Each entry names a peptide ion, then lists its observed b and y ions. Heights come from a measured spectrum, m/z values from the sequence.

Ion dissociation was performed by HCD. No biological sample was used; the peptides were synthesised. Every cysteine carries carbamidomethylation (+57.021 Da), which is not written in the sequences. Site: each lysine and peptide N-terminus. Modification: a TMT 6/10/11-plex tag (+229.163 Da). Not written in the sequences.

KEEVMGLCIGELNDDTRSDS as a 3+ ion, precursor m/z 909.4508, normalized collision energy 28
m/z 358.739; intensity 77; ann b2++,
m/z 423.260; intensity 138; ann b3++,
m/z 472.794; intensity 200; ann b4++,
m/z 538.315; intensity 307; ann b5++,
m/z 565.258; intensity 522; ann y5+,
m/z 566.825; intensity 307; ann b6++,
m/z 623.367; intensity 599; ann b7++,
m/z 661.297; intensity 46; ann y12++,
m/z 680.285; intensity 169; ann y6+,
m/z 703.383; intensity 999; ann b8++,
m/z 741.312; intensity 46; ann y13++,
m/z 759.925; intensity 692; ann b9++,
m/z 788.436; intensity 400; ann b10++,
m/z 795.312; intensity 92; ann y7+,
m/z 852.957; intensity 645; ann b11++,
m/z 944.582; intensity 61; ann b4+,
m/z 966.520; intensity 108; ann b13++,
m/z 1022.439; intensity 184; ann y9+,
m/z 1024.034; intensity 138; ann b14++,
m/z 1075.622; intensity 77; ann b5+,
m/z 1081.547; intensity 369; ann b15++,
m/z 1132.644; intensity 46; ann b6+,
m/z 1151.481; intensity 77; ann y10+,
m/z 1208.503; intensity 661; ann y11+,
m/z 1245.728; intensity 77; ann b7+,
m/z 1321.587; intensity 123; ann y12+,
m/z 1405.758; intensity 46; ann b8+,
m/z 1481.617; intensity 123; ann y13+

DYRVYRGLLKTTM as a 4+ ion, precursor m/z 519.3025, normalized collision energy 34
m/z 150.058; intensity 30; ann y1+,
m/z 251.106; intensity 20; ann y2+,
m/z 332.684; intensity 20; ann b3++,
m/z 345.197; intensity 629; ann b1+,
m/z 577.338; intensity 999; ann y12+++,
m/z 656.386; intensity 10; ann y9++,
m/z 705.921; intensity 30; ann y10++,
m/z 709.412; intensity 10; ann y4+

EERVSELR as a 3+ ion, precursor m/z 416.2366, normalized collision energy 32
m/z 175.119; intensity 819; ann y1+,
m/z 288.203; intensity 859; ann y2+,
m/z 322.682; intensity 220; ann b3++,
m/z 359.213; intensity 380; ann b1+,
m/z 380.227; intensity 160; ann y6++,
m/z 415.732; intensity 180; ann b5++,
m/z 417.246; intensity 999; ann y3+,
m/z 444.749; intensity 400; ann y7++,
m/z 480.253; intensity 709; ann b6++,
m/z 488.255; intensity 180; ann b2+,
m/z 504.278; intensity 539; ann y4+,
m/z 536.795; intensity 170; ann b7++,
m/z 603.346; intensity 200; ann y5+

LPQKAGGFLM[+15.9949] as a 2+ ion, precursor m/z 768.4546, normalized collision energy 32
m/z 166.053; intensity 70; ann y1+,
m/z 279.137; intensity 50; ann y2+,
m/z 343.254; intensity 999; ann b1+,
m/z 440.307; intensity 20; ann b2+,
m/z 498.834; intensity 120; ann b5++,
m/z 527.345; intensity 80; ann b6++,
m/z 555.855; intensity 140; ann b7++,
m/z 568.366; intensity 30; ann b3+,
m/z 597.331; intensity 150; ann y9++,
m/z 629.390; intensity 529; ann b8++,
m/z 685.932; intensity 579; ann b9++,
m/z 925.624; intensity 10; ann b4+,
m/z 968.544; intensity 20; ann y7+,
m/z 996.661; intensity 10; ann b5+,
m/z 1110.703; intensity 10; ann b7+,
m/z 1193.655; intensity 220; ann y9+,
m/z 1257.772; intensity 20; ann b8+

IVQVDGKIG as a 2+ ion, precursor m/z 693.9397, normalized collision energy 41
m/z 343.254; intensity 999; ann b1+,
m/z 442.323; intensity 539; ann b2+,
m/z 546.381; intensity 100; ann y3+,
m/z 570.381; intensity 559; ann b3+,
m/z 599.882; intensity 80; ann b7++,
m/z 603.403; intensity 819; ann y4+,
m/z 669.450; intensity 160; ann b4+,
m/z 718.430; intensity 290; ann y5+,
m/z 784.477; intensity 360; ann b5+,
m/z 817.498; intensity 210; ann y6+,
m/z 841.498; intensity 80; ann b6+,
m/z 945.557; intensity 120; ann y7+,
m/z 1044.625; intensity 300; ann y8+

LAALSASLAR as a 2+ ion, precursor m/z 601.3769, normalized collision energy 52
m/z 175.119; intensity 889; ann y1+,
m/z 246.156; intensity 120; ann y2+,
m/z 343.254; intensity 579; ann b1+,
m/z 359.240; intensity 60; ann y3+,
m/z 414.291; intensity 729; ann b2+,
m/z 446.272; intensity 60; ann y4+,
m/z 485.328; intensity 999; ann b3+,
m/z 517.309; intensity 70; ann y5+,
m/z 598.413; intensity 470; ann b4+,
m/z 604.341; intensity 60; ann y6+,
m/z 685.445; intensity 390; ann b5+,
m/z 717.425; intensity 20; ann y7+,
m/z 756.482; intensity 90; ann b6+,
m/z 788.462; intensity 30; ann y8+,
m/z 843.514; intensity 50; ann b7+,
m/z 859.500; intensity 70; ann y9+

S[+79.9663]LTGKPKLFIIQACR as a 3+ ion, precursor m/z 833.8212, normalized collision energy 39
m/z 175.119; intensity 999; ann y1+,
m/z 335.150; intensity 120; ann y2+,
m/z 397.169; intensity 180; ann b1+,
m/z 406.187; intensity 190; ann y3+,
m/z 534.245; intensity 240; ann y4+,
m/z 647.329; intensity 240; ann y5+,
m/z 689.416; intensity 50; ann y9++,
m/z 737.942; intensity 879; ann y10++,
m/z 740.449; intensity 110; ann b7++,
m/z 760.413; intensity 200; ann y6+,
m/z 907.482; intensity 280; ann y7+,
m/z 916.571; intensity 100; ann y11++,
m/z 945.082; intensity 190; ann y12++,
m/z 995.605; intensity 210; ann y13++,
m/z 1020.566; intensity 170; ann y8+,
m/z 1052.147; intensity 160; ann y14++,
m/z 1474.877; intensity 210; ann y10+

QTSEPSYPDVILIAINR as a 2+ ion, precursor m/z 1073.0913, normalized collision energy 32
m/z 175.119; intensity 210; ann y1+,
m/z 289.162; intensity 70; ann y2+,
m/z 358.229; intensity 629; ann b1+,
m/z 402.246; intensity 70; ann y3+,
m/z 459.276; intensity 290; ann b2+,
m/z 473.283; intensity 200; ann y4+,
m/z 546.308; intensity 310; ann b3+,
m/z 586.367; intensity 100; ann y5+,
m/z 675.351; intensity 999; ann b4+,
m/z 699.451; intensity 120; ann y6+,
m/z 772.404; intensity 90; ann b5+,
m/z 812.535; intensity 70; ann y7+,
m/z 859.436; intensity 170; ann b6+,
m/z 911.604; intensity 549; ann y8+,
m/z 1022.499; intensity 380; ann b7+,
m/z 1026.631; intensity 30; ann y9+,
m/z 1123.683; intensity 340; ann y10+,
m/z 1234.579; intensity 190; ann b9+,
m/z 1286.747; intensity 70; ann y11+,
m/z 1333.647; intensity 80; ann b10+,
m/z 1373.779; intensity 50; ann y12+,
m/z 1446.731; intensity 60; ann b11+,
m/z 1470.832; intensity 649; ann y13+,
m/z 1559.815; intensity 40; ann b12+,
m/z 1599.874; intensity 60; ann y14+,
m/z 1672.900; intensity 20; ann b13+,
m/z 1686.906; intensity 90; ann y15+,
m/z 1743.937; intensity 20; ann b14+,
m/z 1787.954; intensity 130; ann y16+,
m/z 1971.064; intensity 30; ann b16+

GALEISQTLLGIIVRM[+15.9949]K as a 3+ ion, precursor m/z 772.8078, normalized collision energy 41
m/z 287.192; intensity 190; ann b1+,
m/z 358.229; intensity 330; ann b2+,
m/z 376.276; intensity 250; ann y1+,
m/z 471.313; intensity 320; ann b3+,
m/z 600.355; intensity 999; ann b4+,
m/z 713.440; intensity 440; ann b5+,
m/z 800.472; intensity 270; ann b6+,
m/z 891.565; intensity 50; ann y5+,
m/z 897.556; intensity 120; ann b15++,
m/z 928.530; intensity 150; ann b7+,
m/z 1029.578; intensity 150; ann b8+,
m/z 1142.662; intensity 80; ann b9+

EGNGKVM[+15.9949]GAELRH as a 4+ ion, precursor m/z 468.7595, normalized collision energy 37
m/z 156.077; intensity 100; ann y1+,
m/z 312.178; intensity 30; ann y2+,
m/z 313.174; intensity 20; ann y5++,
m/z 341.685; intensity 20; ann y6++,
m/z 359.213; intensity 30; ann b1+,
m/z 415.203; intensity 20; ann y7++,
m/z 416.234; intensity 80; ann b2+,
m/z 425.262; intensity 130; ann y3+,
m/z 448.254; intensity 20; ann y10+++,
m/z 472.782; intensity 999; ann b5++,
m/z 522.316; intensity 360; ann b6++,
m/z 530.277; intensity 70; ann b3+,
m/z 554.305; intensity 150; ann y4+,
m/z 587.299; intensity 50; ann b4+,
m/z 595.834; intensity 20; ann b7++,
m/z 624.345; intensity 50; ann b8++,
m/z 625.342; intensity 60; ann y5+,
m/z 682.363; intensity 230; ann y6+,
m/z 829.398; intensity 40; ann y7+

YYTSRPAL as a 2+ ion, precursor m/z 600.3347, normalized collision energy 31
m/z 300.192; intensity 360; ann y3+,
m/z 393.234; intensity 220; ann b1+,
m/z 450.742; intensity 999; ann b5++,
m/z 456.293; intensity 30; ann y4+,
m/z 534.787; intensity 140; ann b7++,
m/z 556.297; intensity 200; ann b2+,
m/z 644.373; intensity 160; ann y6+,
m/z 657.345; intensity 240; ann b3+,
m/z 744.377; intensity 170; ann b4+,
m/z 807.436; intensity 440; ann y7+,
m/z 900.478; intensity 70; ann b5+

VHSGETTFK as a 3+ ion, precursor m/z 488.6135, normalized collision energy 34
m/z 233.652; intensity 180; ann b2++,
m/z 262.176; intensity 140; ann y2++,
m/z 277.168; intensity 200; ann b3++,
m/z 305.679; intensity 260; ann b4++,
m/z 329.239; intensity 170; ann b1+,
m/z 370.200; intensity 559; ann b5++,
m/z 376.276; intensity 789; ann y1+,
m/z 420.724; intensity 240; ann b6++,
m/z 466.298; intensity 430; ann b2+,
m/z 471.248; intensity 70; ann b7++,
m/z 523.344; intensity 999; ann y2+,
m/z 553.330; intensity 60; ann b3+,
m/z 610.351; intensity 90; ann b4+,
m/z 624.392; intensity 529; ann y3+,
m/z 725.440; intensity 260; ann y4+,
m/z 739.394; intensity 270; ann b5+,
m/z 840.441; intensity 60; ann b6+,
m/z 854.482; intensity 60; ann y5+